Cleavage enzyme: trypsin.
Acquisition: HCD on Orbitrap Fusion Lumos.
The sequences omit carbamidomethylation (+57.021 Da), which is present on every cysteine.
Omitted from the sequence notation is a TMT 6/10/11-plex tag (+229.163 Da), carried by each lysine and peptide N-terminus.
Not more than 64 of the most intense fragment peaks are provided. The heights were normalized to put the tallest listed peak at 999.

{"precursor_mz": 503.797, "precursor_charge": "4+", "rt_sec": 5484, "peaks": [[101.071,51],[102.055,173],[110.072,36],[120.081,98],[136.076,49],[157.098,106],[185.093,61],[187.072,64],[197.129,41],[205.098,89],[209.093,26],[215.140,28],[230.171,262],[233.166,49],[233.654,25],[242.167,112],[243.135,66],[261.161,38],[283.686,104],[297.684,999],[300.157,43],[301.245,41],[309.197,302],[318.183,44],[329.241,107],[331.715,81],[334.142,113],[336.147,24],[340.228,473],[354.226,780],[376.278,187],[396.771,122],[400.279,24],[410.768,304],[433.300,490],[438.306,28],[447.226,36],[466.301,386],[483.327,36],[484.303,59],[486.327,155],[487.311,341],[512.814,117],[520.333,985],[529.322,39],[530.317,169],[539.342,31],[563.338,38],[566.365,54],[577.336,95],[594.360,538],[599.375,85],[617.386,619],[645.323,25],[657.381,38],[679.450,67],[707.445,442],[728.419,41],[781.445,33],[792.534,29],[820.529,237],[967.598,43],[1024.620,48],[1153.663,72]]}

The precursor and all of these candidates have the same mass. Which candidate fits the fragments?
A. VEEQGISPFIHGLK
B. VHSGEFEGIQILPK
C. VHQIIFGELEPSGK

C, peptide VHQIIFGELEPSGK. For the b and y ions, the match counts are 2 for A, 4 for B and 20 for C.

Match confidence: firm
Assigned peaks: y1 = 376.278 | y2 = 433.300 | y3 = 520.333 | y4 = 617.386 | y4^2+ = 309.197 | b1 = 329.241 | b2 = 466.301 | b2^2+ = 233.654 | b3 = 594.360 | b3^2+ = 297.684 | b4 = 707.445 | b4^2+ = 354.226 | b5 = 820.529 | b5^2+ = 410.768 | b6 = 967.598 | b6^2+ = 484.303 | b7 = 1024.620 | b7^2+ = 512.814 | b8 = 1153.663 | b8^2+ = 577.336 | y4-H2O = 599.375 | y5-H2O = 728.419 | a1 = 301.245 | a2 = 438.306 | a3 = 566.365 | a4 = 679.450 | a5 = 792.534 | int PS-CO = 157.098 | int PS = 185.093 | int GE = 187.072 | int FG = 205.098 | int EL-CO = 215.140 | int IF-CO = 233.166 | int EL = 243.135 | int IF = 261.161 | int GEL = 300.157 | int IFG = 318.183 | int FGE = 334.142 | int IFGE = 447.226 | immonium Q = 101.071 | immonium E = 102.055 | immonium H = 110.072 | immonium F = 120.081 | cleaved tag = 230.171